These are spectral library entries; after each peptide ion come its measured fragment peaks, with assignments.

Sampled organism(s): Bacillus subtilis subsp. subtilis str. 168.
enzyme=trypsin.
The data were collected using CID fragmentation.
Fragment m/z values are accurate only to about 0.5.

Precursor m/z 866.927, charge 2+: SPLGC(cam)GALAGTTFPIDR
500.35/56% [y4+], 501.33/12% [y4+ 13C], 515.31/7% [b5+], 601.42/6%, 602.36/9%, 603.43/10%, 608.18/6%, 625.31/12% [b7-H2O+], 643.37/13% [b7+], 647.40/32% [y5+],
648.40/8% [y5+ 13C], 684.52/6%, 700.51/8%, 701.45/9%, 702.44/15%, 715.52/5%, 718.58/16% [y14++], 719.48/8%, 738.46/17% [b8-H2O+], 748.56/23% [y6+],
749.52/7% [y6+ 13C], 756.47/33% [b8+], 757.45/6% [b8+ 13C], 775.03/10% [y15++], 784.77/7%, 808.54/8%, 809.58/22% [b9-H2O+], 810.61/9% [b9-H2O+ 13C], 812.77/7%, 823.66/8% [y16++],
827.48/33% [b9+], 828.50/13% [b9+ 13C], 836.77/6%, 848.42/8%, 849.50/41% [y7+], 850.68/10% [y7+ 13C], 857.80/5%, 888.52/8% [y8-H2O+], 906.58/100% [y8+], 907.60/36% [y8+ 13C],
959.57/8% [y9-H2O+], 977.60/72% [y9+], 978.60/33% [y9+ 13C], 985.44/6% [b11+], 1068.55/7% [b12-H2O+], 1069.59/5%, 1086.63/7% [b12+], 1090.68/48% [y10+], 1091.70/22% [y10+ 13C], 1161.77/10% [y11+],
1162.83/7% [y11+ 13C], 1197.73/6%, 1215.64/17% [b13-H2O+], 1216.72/12% [b13-H2O+ 13C], 1218.76/29% [y12+], 1219.73/14% [y12+ 13C], 1233.68/14% [b13+], 1234.64/7% [b13+ 13C], 1378.76/12% [y13+], 1379.95/6% [y13+ 13C],
1435.81/17% [y14+], 1436.89/13% [y14+ 13C], 1558.87/6% [b16+], 1559.90/7% [b16+ 13C]
Certainty: confident, 99%

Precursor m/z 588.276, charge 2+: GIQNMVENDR
288.24/11%, 299.17/13% [b3+], 327.23/17%, 328.23/11%, 342.24/34%, 343.25/11%, 375.24/19%, 401.36/16%, 404.26/19% [y3+], 427.38/17%,
439.37/19% [y7++], 440.34/26%, 442.30/19%, 455.32/64%, 456.34/41%, 457.29/24%, 460.29/26%, 470.34/16%, 472.49/14%, 473.33/11%,
474.34/15%, 475.36/11%, 494.37/41%, 500.53/10%, 503.33/52% [y8++], 512.28/10%, 515.19/16%, 520.20/19%, 521.08/18%, 526.71/16%,
527.44/11%, 528.77/21%, 529.57/24%, 530.54/14%, 533.18/62% [y4+], 544.32/34% [b5+], 552.61/18%, 553.37/13%, 567.26/18%, 569.54/39%,
570.48/74%, 571.36/27%, 573.31/16%, 576.05/74%, 578.61/100%, 579.45/69%, 601.43/24%, 626.40/21% [b6-NH3+], 632.32/60% [y5+], 643.50/13% [b6+],
666.83/26%, 667.54/14%, 700.57/12%, 703.49/12%, 715.49/22%, 723.43/19%, 757.50/19%, 763.29/16% [y6+], 772.57/17% [b7+], 774.18/42%,
818.53/16%, 877.47/29% [y7+], 955.56/13%, 956.61/12%
Certainty: confident, 99%

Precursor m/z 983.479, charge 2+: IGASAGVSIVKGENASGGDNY
538.29/30% [b7-H2O+], 564.33/16%, 612.14/37%, 639.35/19%, 651.34/21%, 683.45/16% [y7+], 707.42/96%, 708.34/29%, 738.48/42% [b9-H2O+], 750.50/22%,
756.44/17% [b9+], 791.48/19%, 792.51/15%, 816.44/19%, 819.38/32% [y17++], 827.65/23%, 836.23/60% [b19++], 837.41/42%, 838.49/19%, 852.80/16%,
855.50/27% [b10+], 872.50/15%, 884.73/33%, 890.97/22%, 893.14/42% [b20++], 894.13/15%, 898.46/22% [y19++], 907.89/27%, 908.68/19%, 912.62/17%,
918.41/15%, 923.40/20%, 927.23/22% [y20++], 928.58/15%, 930.61/20%, 938.25/18%, 953.11/17%, 957.03/22%, 961.27/15%, 965.66/74% [b11-H2O+],
966.52/77%, 1094.58/16%, 1111.37/100% [y11+], 1112.47/47% [y11+ 13C], 1113.57/15%, 1114.49/19%, 1169.74/43% [b13+], 1170.71/32% [b13+ 13C], 1210.60/61% [y12+], 1211.61/33% [y12+ 13C],
1212.76/18%, 1230.65/19%, 1283.80/32% [b14+], 1284.89/18% [b14+ 13C], 1323.70/28% [y13+], 1324.66/17% [y13+ 13C], 1354.81/62% [b15+], 1355.81/30% [b15+ 13C], 1410.68/97% [y14+], 1411.66/63% [y14+ 13C],
1441.87/43% [b16+], 1442.93/36% [b16+ 13C], 1566.78/22% [y16+], 1567.72/17% [y16+ 13C]
Certainty: confident, 99%

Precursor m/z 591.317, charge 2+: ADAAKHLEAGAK
187.14/2% [b2+], 200.15/2% [y2-H2O+], 213.05/2%, 218.18/2% [y2+], 231.12/3%, 258.12/11% [b3+], 271.10/2%, 275.26/4% [y3+], 283.13/2%, 284.12/3%,
301.14/4% [a4+], 311.20/2% [b4-H2O+], 329.17/10% [b4+], 346.23/24% [y4+], 347.29/3%, 361.23/2%, 363.27/5% [y7++], 390.15/3%, 418.70/2%, 427.44/7% [y8++],
442.35/2%, 454.16/2%, 457.25/6%, 462.98/9% [y9++], 475.31/10% [y5+], 476.35/2% [y5+ 13C], 489.49/6%, 498.49/100% [y10++], 499.32/2%, 504.50/2%,
509.46/2%, 518.53/5%, 527.44/6%, 551.82/4%, 552.49/2%, 555.98/9% [y11++], 573.56/6%, 576.35/12% [b6-H2O+], 577.34/2%, 579.36/5%,
581.52/5%, 582.53/33% [precursor-H2O++], 650.48/3%, 707.46/14% [b7+], 708.47/4%, 721.32/3%, 725.47/92% [y7+], 726.48/24% [y7+ 13C], 778.51/2%, 818.55/2%,
836.53/17% [b8+], 837.53/5% [b8+ 13C], 849.54/3%, 853.57/17% [y8+], 854.55/6% [y8+ 13C], 907.58/5%, 908.55/2%, 924.66/4% [y9+], 925.59/2% [y9+ 13C], 964.52/3% [b10+],
995.74/2%, 1035.63/11% [b11+], 1036.61/5% [b11+ 13C], 1053.64/3%
Certainty: confident, 99%